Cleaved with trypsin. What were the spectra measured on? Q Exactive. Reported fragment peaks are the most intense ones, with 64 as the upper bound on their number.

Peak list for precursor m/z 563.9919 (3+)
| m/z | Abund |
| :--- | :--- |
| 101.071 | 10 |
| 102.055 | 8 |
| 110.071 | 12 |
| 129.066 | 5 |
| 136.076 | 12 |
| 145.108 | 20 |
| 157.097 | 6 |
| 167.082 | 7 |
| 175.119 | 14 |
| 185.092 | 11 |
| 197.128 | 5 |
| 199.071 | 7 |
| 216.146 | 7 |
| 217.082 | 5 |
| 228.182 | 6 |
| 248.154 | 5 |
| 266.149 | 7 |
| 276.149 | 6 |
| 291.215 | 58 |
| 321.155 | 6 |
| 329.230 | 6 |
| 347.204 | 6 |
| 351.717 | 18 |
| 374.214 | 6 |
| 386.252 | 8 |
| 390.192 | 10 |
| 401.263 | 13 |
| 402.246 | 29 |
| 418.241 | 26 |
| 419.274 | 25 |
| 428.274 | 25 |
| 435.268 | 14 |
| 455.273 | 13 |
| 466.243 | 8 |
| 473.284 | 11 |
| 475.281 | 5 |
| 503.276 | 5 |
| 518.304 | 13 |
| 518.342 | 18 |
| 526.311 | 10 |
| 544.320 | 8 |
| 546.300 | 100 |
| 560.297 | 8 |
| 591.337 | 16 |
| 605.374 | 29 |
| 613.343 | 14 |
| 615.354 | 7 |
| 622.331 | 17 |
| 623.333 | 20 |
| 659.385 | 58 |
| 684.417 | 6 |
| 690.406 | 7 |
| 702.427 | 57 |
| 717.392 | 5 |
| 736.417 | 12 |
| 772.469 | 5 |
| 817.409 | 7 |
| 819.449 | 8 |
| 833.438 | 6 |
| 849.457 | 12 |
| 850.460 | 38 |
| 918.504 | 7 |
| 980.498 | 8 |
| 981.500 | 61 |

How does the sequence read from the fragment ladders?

Charge 3+ and m/z 563.9919 put the neutral mass of the precursor at 1688.954 Da.

y ladder, starting at 19.018 for water plus a proton, read from the C-terminus:
y1 291.215: +272.197 = K(+144.10)
y2 419.274: +128.059 = Q
y3 518.342: +99.068 = V
y4 605.374: +87.032 = S
y5 702.427: +97.053 = P
y7 918.504: +216.077 = perhaps D + T, or E + S (order unknown)
Subtract the last y ion from the whole peptide (MH+): 771.46 = residues left unassigned

Series: b; read from: N-terminus; start: a proton (1.007):
b2 347.204: +346.197 = perhaps A + M, or T + T, after taking off the terminal +144.10 (order unknown)
b3 418.241: +71.037 = A
b4 546.300: +128.059 = Q
b5 659.385: +113.085 = L/I
b6 772.469: +113.084 = L/I

The steps fix <346.197>AQLL<216.077>PSVQK(itraq4), where a mass stands for residues that they leave open. L stands for leucine or isoleucine, which have the same mass.

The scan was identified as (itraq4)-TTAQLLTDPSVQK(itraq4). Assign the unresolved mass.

346.197 Da is (itraq4)-TT, whose residues add up to 346.197.
216.077 Da is TD, whose residues add up to 216.075.
Total: 1688.955 Da calculated, 1688.954 Da from the precursor.

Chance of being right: 99%
Explained peaks: immonium Q 101.071 | intact tag 145.108 | internal PS-CO 157.097 | internal PS-H2O 167.082 | internal PS 185.092 | internal TD-H2O 199.071 | internal TD 217.082 | y(1) 291.215 | b(2) 347.204 | y(5)²⁺ 351.717 | y(2)-H2O 401.263 | y(2)-NH3 402.246 | b(3) 418.241 | y(2) 419.274 | a(4) 518.304 | y(3) 518.342 | b(4) 546.300 | y(4) 605.374 | b(5) 659.385 | y(5)-H2O 684.417 | y(5) 702.427 | b(6) 772.469 | y(7) 918.504